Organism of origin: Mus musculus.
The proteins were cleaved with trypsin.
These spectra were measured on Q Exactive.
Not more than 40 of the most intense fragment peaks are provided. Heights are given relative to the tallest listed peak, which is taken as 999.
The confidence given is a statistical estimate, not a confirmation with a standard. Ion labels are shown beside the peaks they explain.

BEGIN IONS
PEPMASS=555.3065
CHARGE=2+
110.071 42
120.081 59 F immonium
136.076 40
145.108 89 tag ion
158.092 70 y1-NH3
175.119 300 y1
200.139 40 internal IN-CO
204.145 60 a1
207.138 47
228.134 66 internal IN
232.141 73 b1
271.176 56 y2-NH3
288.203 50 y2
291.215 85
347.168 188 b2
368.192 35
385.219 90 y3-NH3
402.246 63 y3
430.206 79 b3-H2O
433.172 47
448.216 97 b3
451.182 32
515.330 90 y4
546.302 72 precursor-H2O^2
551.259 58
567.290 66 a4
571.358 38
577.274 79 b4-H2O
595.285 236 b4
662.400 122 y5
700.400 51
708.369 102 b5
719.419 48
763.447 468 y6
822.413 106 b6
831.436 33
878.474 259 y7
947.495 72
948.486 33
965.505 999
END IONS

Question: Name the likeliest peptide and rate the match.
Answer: (+144.10)-SDTFINLR (prob. 0.99)

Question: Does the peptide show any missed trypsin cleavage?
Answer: No.